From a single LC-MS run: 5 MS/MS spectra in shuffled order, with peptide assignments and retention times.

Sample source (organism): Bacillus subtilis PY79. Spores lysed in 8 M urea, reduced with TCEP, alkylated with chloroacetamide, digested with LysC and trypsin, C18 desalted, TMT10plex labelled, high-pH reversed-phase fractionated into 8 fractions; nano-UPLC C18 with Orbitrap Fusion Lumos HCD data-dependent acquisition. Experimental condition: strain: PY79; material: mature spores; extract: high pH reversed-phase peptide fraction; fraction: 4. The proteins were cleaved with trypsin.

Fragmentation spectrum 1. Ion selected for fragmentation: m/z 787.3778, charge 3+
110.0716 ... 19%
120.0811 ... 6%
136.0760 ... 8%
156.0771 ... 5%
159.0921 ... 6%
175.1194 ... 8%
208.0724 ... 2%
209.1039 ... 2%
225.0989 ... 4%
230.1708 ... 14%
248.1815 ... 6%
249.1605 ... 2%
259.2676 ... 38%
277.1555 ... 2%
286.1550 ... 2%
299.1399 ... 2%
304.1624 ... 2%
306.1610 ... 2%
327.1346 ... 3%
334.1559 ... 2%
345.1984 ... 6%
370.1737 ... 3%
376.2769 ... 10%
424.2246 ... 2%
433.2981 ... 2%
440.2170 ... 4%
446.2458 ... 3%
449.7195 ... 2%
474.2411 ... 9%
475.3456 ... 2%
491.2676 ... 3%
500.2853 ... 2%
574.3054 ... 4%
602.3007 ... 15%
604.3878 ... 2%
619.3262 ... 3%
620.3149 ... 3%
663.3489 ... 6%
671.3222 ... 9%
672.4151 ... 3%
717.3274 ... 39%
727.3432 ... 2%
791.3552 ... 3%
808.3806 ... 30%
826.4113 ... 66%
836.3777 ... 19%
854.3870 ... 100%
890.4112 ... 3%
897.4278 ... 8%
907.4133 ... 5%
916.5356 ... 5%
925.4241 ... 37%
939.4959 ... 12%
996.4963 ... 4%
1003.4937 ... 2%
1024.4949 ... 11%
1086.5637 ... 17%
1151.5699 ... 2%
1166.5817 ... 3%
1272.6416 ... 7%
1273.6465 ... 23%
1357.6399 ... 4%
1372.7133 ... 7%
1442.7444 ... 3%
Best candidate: (+229.16)-DEQN(+0.98)HAVWFLYYLM(+15.99)ER
ID confidence: 99%
Peak annotations:
110.0716 ... 19% Imm-H
120.0811 ... 6% Imm-F
136.0760 ... 8% Imm-Y
156.0771 ... 5% unassigned
159.0921 ... 6% Imm-W
175.1194 ... 8% y1
208.0724 ... 2% unassigned
209.1039 ... 2% int. HA
225.0989 ... 4% unassigned
230.1708 ... 14% cleaved tag
248.1815 ... 6% unassigned
249.1605 ... 2% int. LY-CO
259.2676 ... 38% unassigned
277.1555 ... 2% int. LY
286.1550 ... 2% y2-H2O
299.1399 ... 2% int. YY-CO
304.1624 ... 2% y2
306.1610 ... 2% int. WF-CO
327.1346 ... 3% int. YY
334.1559 ... 2% int. WF
345.1984 ... 6% b1
370.1737 ... 3% unassigned
376.2769 ... 10% unassigned
424.2246 ... 2% int. FLY
433.2981 ... 2% unassigned
440.2170 ... 4% int. LYY
446.2458 ... 3% a2
449.7195 ... 2% unassigned
474.2411 ... 9% b2
475.3456 ... 2% unassigned
491.2676 ... 3% unassigned
500.2853 ... 2% y4-CH4SO
574.3054 ... 4% a3
602.3007 ... 15% b3
604.3878 ... 2% unassigned
619.3262 ... 3% unassigned
620.3149 ... 3% unassigned
663.3489 ... 6% y5-CH4SO
671.3222 ... 9% unassigned
672.4151 ... 3% unassigned
717.3274 ... 39% b4
727.3432 ... 2% y5
791.3552 ... 3% unassigned
808.3806 ... 30% unassigned
826.4113 ... 66% y6-CH4SO
836.3777 ... 19% b5-H2O
854.3870 ... 100% b5
890.4112 ... 3% y6
897.4278 ... 8% a6
907.4133 ... 5% b6-H2O
916.5356 ... 5% unassigned
925.4241 ... 37% b6
939.4959 ... 12% y7-CH4SO
996.4963 ... 4% a7
1003.4937 ... 2% y7
1024.4949 ... 11% b7
1086.5637 ... 17% y8-CH4SO
1151.5699 ... 2% unassigned
1166.5817 ... 3% unassigned
1272.6416 ... 7% y9-CH4SO
1273.6465 ... 23% unassigned
1357.6399 ... 4% b9
1372.7133 ... 7% unassigned
1442.7444 ... 3% y11-CH4SO
Elution time: 91.0 minutes

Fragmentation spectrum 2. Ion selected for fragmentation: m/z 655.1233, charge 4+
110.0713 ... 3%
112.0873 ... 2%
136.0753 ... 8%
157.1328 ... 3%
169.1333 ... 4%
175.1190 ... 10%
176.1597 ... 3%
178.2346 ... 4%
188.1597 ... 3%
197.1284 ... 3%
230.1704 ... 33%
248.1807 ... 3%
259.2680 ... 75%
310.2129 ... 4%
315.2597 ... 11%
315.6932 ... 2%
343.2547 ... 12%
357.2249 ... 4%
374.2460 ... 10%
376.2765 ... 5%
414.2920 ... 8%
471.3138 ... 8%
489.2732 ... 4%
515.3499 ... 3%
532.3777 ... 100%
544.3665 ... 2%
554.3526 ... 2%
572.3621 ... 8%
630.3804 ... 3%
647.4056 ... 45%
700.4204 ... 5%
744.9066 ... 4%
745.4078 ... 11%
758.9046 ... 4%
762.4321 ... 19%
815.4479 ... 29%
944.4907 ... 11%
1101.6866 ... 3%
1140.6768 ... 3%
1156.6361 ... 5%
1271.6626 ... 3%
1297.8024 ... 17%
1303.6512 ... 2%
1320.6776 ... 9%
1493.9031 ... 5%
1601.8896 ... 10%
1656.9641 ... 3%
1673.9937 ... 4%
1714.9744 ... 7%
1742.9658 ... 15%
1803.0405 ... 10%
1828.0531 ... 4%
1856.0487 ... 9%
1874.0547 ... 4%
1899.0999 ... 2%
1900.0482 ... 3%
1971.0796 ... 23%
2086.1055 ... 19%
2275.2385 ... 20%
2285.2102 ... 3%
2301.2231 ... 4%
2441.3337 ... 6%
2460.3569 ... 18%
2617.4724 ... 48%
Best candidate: (+229.16)-LAGTQDEYGRPVLLLN(+0.98)N(+0.98)K(+229.16)R
ID confidence: 99%
Peak annotations:
110.0713 ... 3% unassigned
112.0873 ... 2% Imm-R-NH3
136.0753 ... 8% Imm-Y
157.1328 ... 3% unassigned
169.1333 ... 4% int. PV-CO
175.1190 ... 10% y1
176.1597 ... 3% unassigned
178.2346 ... 4% unassigned
188.1597 ... 3% unassigned
197.1284 ... 3% int. PV
230.1704 ... 33% cleaved tag
248.1807 ... 3% unassigned
259.2680 ... 75% unassigned
310.2129 ... 4% int. PVL
315.2597 ... 11% a1
315.6932 ... 2% y3-NH3++
343.2547 ... 12% b1
357.2249 ... 4% unassigned
374.2460 ... 10% unassigned
376.2765 ... 5% unassigned
414.2920 ... 8% b2
471.3138 ... 8% b3
489.2732 ... 4% unassigned
515.3499 ... 3% y2-NH3
532.3777 ... 100% y2
544.3665 ... 2% a4
554.3526 ... 2% b4-H2O
572.3621 ... 8% b4
630.3804 ... 3% y3-NH3
647.4056 ... 45% y3
700.4204 ... 5% b5
744.9066 ... 4% unassigned
745.4078 ... 11% y4-NH3
758.9046 ... 4% b12++
762.4321 ... 19% y4
815.4479 ... 29% b6
944.4907 ... 11% b7
1101.6866 ... 3% y7
1140.6768 ... 3% unassigned
1156.6361 ... 5% unassigned
1271.6626 ... 3% unassigned
1297.8024 ... 17% y9
1303.6512 ... 2% b10-NH3
1320.6776 ... 9% b10
1493.9031 ... 5% y11-NH3
1601.8896 ... 10% unassigned
1656.9641 ... 3% y12-NH3
1673.9937 ... 4% y12
1714.9744 ... 7% a14
1742.9658 ... 15% b14
1803.0405 ... 10% y13
1828.0531 ... 4% a15
1856.0487 ... 9% b15
1874.0547 ... 4% unassigned
1899.0999 ... 2% unassigned
1900.0482 ... 3% y14-H2O
1971.0796 ... 23% b16
2086.1055 ... 19% b17
2275.2385 ... 20% y18
2285.2102 ... 3% unassigned
2301.2231 ... 4% unassigned
2441.3337 ... 6% unassigned
2460.3569 ... 18% unassigned
2617.4724 ... 48% precursor
Elution time: 62.6 minutes

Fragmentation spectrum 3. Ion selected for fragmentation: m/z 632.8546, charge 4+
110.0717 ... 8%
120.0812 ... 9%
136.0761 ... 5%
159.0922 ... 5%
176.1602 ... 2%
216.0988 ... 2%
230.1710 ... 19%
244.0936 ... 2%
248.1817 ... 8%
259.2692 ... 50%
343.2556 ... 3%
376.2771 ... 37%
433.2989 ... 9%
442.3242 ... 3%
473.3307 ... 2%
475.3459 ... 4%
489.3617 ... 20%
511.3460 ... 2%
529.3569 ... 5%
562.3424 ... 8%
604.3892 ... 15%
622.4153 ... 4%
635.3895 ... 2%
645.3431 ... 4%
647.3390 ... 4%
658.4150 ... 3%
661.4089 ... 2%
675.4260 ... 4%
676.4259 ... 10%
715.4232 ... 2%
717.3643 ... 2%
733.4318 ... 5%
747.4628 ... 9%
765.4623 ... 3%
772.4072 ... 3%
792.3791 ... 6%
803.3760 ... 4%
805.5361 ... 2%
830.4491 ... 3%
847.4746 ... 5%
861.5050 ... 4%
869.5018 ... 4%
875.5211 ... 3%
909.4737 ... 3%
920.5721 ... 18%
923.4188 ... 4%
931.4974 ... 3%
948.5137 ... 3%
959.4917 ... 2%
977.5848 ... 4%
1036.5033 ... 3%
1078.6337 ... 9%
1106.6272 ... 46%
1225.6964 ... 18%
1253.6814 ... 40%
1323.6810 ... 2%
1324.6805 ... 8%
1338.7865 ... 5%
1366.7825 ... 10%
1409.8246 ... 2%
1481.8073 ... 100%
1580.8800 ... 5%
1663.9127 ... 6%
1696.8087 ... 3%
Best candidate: (+229.16)-AFK(+229.16)N(+0.98)GEFIDVTNEDLK(+229.16)
ID confidence: 98%
Peak annotations:
110.0717 ... 8% unassigned
120.0812 ... 9% Imm-F
136.0761 ... 5% unassigned
159.0922 ... 5% unassigned
176.1602 ... 2% unassigned
216.0988 ... 2% int. TN
230.1710 ... 19% cleaved tag
244.0936 ... 2% int. NE
248.1817 ... 8% unassigned
259.2692 ... 50% unassigned
343.2556 ... 3% unassigned
376.2771 ... 37% y1
433.2989 ... 9% unassigned
442.3242 ... 3% unassigned
473.3307 ... 2% unassigned
475.3459 ... 4% unassigned
489.3617 ... 20% y2
511.3460 ... 2% unassigned
529.3569 ... 5% unassigned
562.3424 ... 8% unassigned
604.3892 ... 15% y3
622.4153 ... 4% unassigned
635.3895 ... 2% unassigned
645.3431 ... 4% unassigned
647.3390 ... 4% unassigned
658.4150 ... 3% unassigned
661.4089 ... 2% unassigned
675.4260 ... 4% unassigned
676.4259 ... 10% unassigned
715.4232 ... 2% y4-H2O
717.3643 ... 2% unassigned
733.4318 ... 5% y4
747.4628 ... 9% unassigned
765.4623 ... 3% unassigned
772.4072 ... 3% unassigned
792.3791 ... 6% unassigned
803.3760 ... 4% unassigned
805.5361 ... 2% b3
830.4491 ... 3% y5-NH3
847.4746 ... 5% y5
861.5050 ... 4% unassigned
869.5018 ... 4% unassigned
875.5211 ... 3% unassigned
909.4737 ... 3% unassigned
920.5721 ... 18% b4
923.4188 ... 4% unassigned
931.4974 ... 3% y6-NH3
948.5137 ... 3% unassigned
959.4917 ... 2% unassigned
977.5848 ... 4% b5
1036.5033 ... 3% unassigned
1078.6337 ... 9% a6
1106.6272 ... 46% b6
1225.6964 ... 18% unassigned
1253.6814 ... 40% unassigned
1323.6810 ... 2% unassigned
1324.6805 ... 8% unassigned
1338.7865 ... 5% a8
1366.7825 ... 10% b8
1409.8246 ... 2% unassigned
1481.8073 ... 100% b9
1580.8800 ... 5% b10
1663.9127 ... 6% b11-H2O
1696.8087 ... 3% unassigned
Elution time: 73.1 minutes

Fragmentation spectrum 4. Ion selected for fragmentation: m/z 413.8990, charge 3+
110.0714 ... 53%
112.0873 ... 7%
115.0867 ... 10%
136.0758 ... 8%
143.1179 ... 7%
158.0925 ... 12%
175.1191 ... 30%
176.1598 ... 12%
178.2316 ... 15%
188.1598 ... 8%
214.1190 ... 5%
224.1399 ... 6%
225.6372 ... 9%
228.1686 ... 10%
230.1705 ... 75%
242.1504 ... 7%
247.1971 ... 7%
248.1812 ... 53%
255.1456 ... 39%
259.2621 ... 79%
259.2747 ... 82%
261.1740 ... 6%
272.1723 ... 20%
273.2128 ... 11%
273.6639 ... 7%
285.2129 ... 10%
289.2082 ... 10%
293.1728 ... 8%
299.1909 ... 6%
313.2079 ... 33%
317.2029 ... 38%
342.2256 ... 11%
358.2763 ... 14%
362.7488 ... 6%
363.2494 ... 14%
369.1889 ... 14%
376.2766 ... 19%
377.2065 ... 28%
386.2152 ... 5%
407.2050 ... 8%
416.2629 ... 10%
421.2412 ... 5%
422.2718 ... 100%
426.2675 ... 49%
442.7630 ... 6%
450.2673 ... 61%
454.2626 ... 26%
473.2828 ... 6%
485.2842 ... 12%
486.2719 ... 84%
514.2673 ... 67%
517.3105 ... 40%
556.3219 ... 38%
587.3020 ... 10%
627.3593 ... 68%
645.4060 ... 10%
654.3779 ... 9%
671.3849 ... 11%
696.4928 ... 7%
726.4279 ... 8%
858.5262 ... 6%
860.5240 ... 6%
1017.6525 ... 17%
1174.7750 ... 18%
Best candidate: (+229.16)-M(+15.99)HVAAVNPR
ID confidence: 99%
Peak annotations:
110.0714 ... 53% Imm-H
112.0873 ... 7% Imm-R-NH3
115.0867 ... 10% unassigned
136.0758 ... 8% unassigned
143.1179 ... 7% unassigned
158.0925 ... 12% y1-NH3
175.1191 ... 30% y1
176.1598 ... 12% unassigned
178.2316 ... 15% unassigned
188.1598 ... 8% unassigned
214.1190 ... 5% unassigned
224.1399 ... 6% unassigned
225.6372 ... 9% unassigned
228.1686 ... 10% unassigned
230.1705 ... 75% cleaved tag
242.1504 ... 7% int. VAA
247.1971 ... 7% unassigned
248.1812 ... 53% unassigned
255.1456 ... 39% y2-NH3
259.2621 ... 79% unassigned
259.2747 ... 82% unassigned
261.1740 ... 6% unassigned
272.1723 ... 20% y2
273.2128 ... 11% unassigned
273.6639 ... 7% unassigned
285.2129 ... 10% unassigned
289.2082 ... 10% unassigned
293.1728 ... 8% unassigned
299.1909 ... 6% unassigned
313.2079 ... 33% unassigned
317.2029 ... 38% unassigned
342.2256 ... 11% unassigned
358.2763 ... 14% unassigned
362.7488 ... 6% unassigned
363.2494 ... 14% unassigned
369.1889 ... 14% y3-NH3
376.2766 ... 19% unassigned
377.2065 ... 28% b1
386.2152 ... 5% y3
407.2050 ... 8% unassigned
416.2629 ... 10% unassigned
421.2412 ... 5% unassigned
422.2718 ... 100% unassigned
426.2675 ... 49% unassigned
442.7630 ... 6% unassigned
450.2673 ... 61% b2-CH4SO
454.2626 ... 26% unassigned
473.2828 ... 6% unassigned
485.2842 ... 12% y4
486.2719 ... 84% a2
514.2673 ... 67% b2
517.3105 ... 40% unassigned
556.3219 ... 38% y5
587.3020 ... 10% unassigned
627.3593 ... 68% y6
645.4060 ... 10% unassigned
654.3779 ... 9% unassigned
671.3849 ... 11% unassigned
696.4928 ... 7% unassigned
726.4279 ... 8% y7
858.5262 ... 6% unassigned
860.5240 ... 6% unassigned
1017.6525 ... 17% unassigned
1174.7750 ... 18% unassigned
Elution time: 14.0 minutes

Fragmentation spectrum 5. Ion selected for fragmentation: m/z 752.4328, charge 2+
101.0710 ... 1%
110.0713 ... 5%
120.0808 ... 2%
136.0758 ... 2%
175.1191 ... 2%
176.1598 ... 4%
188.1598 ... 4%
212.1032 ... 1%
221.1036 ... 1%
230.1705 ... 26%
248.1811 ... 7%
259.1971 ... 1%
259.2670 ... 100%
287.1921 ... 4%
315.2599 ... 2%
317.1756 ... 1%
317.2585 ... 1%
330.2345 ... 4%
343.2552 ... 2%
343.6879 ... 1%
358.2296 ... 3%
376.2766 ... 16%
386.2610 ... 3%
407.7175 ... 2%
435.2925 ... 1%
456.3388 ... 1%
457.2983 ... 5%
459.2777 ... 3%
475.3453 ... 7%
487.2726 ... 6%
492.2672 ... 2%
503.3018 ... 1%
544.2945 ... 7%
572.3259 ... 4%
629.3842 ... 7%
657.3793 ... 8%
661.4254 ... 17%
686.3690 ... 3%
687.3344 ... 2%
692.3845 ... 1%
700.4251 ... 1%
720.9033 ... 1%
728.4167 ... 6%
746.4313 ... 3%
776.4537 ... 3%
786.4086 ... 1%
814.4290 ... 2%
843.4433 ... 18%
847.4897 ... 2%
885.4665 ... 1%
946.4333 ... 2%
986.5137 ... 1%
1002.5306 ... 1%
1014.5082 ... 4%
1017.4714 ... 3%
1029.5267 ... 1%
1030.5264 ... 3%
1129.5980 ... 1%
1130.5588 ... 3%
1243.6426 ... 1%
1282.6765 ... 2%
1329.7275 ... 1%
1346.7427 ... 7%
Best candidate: (+229.16)-GAEGLAN(+0.98)WVK(+229.16)
ID confidence: 99%
Peak annotations:
101.0710 ... 1% unassigned
110.0713 ... 5% unassigned
120.0808 ... 2% unassigned
136.0758 ... 2% unassigned
175.1191 ... 2% unassigned
176.1598 ... 4% unassigned
188.1598 ... 4% unassigned
212.1032 ... 1% unassigned
221.1036 ... 1% unassigned
230.1705 ... 26% cleaved tag
248.1811 ... 7% unassigned
259.1971 ... 1% a1
259.2670 ... 100% unassigned
287.1921 ... 4% b1
315.2599 ... 2% unassigned
317.1756 ... 1% unassigned
317.2585 ... 1% unassigned
330.2345 ... 4% a2
343.2552 ... 2% unassigned
343.6879 ... 1% unassigned
358.2296 ... 3% b2
376.2766 ... 16% y1
386.2610 ... 3% unassigned
407.7175 ... 2% unassigned
435.2925 ... 1% unassigned
456.3388 ... 1% unassigned
457.2983 ... 5% unassigned
459.2777 ... 3% a3
475.3453 ... 7% y2
487.2726 ... 6% b3
492.2672 ... 2% unassigned
503.3018 ... 1% unassigned
544.2945 ... 7% b4
572.3259 ... 4% unassigned
629.3842 ... 7% a5
657.3793 ... 8% b5
661.4254 ... 17% y3
686.3690 ... 3% unassigned
687.3344 ... 2% unassigned
692.3845 ... 1% unassigned
700.4251 ... 1% a6
720.9033 ... 1% unassigned
728.4167 ... 6% b6
746.4313 ... 3% unassigned
776.4537 ... 3% y4
786.4086 ... 1% unassigned
814.4290 ... 2% unassigned
843.4433 ... 18% b7
847.4897 ... 2% y5
885.4665 ... 1% unassigned
946.4333 ... 2% unassigned
986.5137 ... 1% unassigned
1002.5306 ... 1% unassigned
1014.5082 ... 4% unassigned
1017.4714 ... 3% unassigned
1029.5267 ... 1% b8
1030.5264 ... 3% unassigned
1129.5980 ... 1% unassigned
1130.5588 ... 3% unassigned
1243.6426 ... 1% unassigned
1282.6765 ... 2% unassigned
1329.7275 ... 1% unassigned
1346.7427 ... 7% unassigned
Elution time: 59.8 minutes